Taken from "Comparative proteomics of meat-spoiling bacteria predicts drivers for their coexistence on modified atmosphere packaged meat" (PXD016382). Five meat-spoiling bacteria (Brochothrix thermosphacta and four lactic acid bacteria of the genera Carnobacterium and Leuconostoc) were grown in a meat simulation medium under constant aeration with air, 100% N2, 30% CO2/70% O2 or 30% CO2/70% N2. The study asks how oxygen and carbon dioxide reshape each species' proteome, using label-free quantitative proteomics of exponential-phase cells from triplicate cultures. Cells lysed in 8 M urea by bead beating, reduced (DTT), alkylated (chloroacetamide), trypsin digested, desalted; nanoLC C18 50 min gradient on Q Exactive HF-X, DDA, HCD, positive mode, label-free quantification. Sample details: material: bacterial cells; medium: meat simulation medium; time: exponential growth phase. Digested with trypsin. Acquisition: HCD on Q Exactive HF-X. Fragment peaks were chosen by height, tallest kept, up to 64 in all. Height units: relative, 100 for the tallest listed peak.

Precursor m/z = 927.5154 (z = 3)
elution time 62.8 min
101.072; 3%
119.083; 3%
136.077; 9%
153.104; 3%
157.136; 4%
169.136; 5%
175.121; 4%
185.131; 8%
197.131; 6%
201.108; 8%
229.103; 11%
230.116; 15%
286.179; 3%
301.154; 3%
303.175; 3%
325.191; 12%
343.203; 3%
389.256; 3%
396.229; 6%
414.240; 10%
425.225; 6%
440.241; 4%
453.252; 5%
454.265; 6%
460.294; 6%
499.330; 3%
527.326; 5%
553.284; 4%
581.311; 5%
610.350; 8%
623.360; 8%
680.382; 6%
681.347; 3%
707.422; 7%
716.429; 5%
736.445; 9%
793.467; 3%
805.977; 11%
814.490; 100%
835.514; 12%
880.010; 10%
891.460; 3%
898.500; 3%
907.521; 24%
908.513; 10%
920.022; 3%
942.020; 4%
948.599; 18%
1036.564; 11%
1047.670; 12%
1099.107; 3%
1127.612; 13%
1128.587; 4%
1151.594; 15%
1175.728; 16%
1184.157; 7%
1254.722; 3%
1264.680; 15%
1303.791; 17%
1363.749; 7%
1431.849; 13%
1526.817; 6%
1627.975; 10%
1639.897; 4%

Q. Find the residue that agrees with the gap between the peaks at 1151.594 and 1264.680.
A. The peaks are 113.086 apart, matching leucine or isoleucine (L/I) with residue mass 113.084.

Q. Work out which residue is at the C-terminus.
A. R (arginine).

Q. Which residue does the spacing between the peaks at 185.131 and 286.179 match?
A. It works out to 101.048, which fits threonine (T) (residue mass 101.048).

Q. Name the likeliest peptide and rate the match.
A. LATQIGSNLSGVLYVLDEPSIGLHQR
Probability: 0.99

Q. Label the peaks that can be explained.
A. y8 907.521; y11 1264.680; y10 1151.594; y21^2 1127.612; internal TQI-18 325.191; y9 1036.564; b4 414.240; imm. Y 136.077; y5 610.350; b2 185.131; y12 1363.749; y22^2 1184.157; b4-18 396.229; y13 1526.817; y8^2 454.265; b5 527.326; y17^2 942.020; y3 440.241; y1 175.121; y14 1639.897; a2 157.136; b3 286.179; internal ATQ 301.154; a5 499.330; imm. Q 101.072; internal TQI 343.203; b13 1254.722; y20^2 1099.107

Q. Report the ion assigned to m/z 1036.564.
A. The peak at m/z 1036.564 is assigned to y9, which represents the last 9 residues (EPSIGLHQR), charge 1+.

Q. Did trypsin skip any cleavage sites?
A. No missed sites.

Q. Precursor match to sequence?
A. m/z (calc) = 927.5029; error = +13.5 ppm.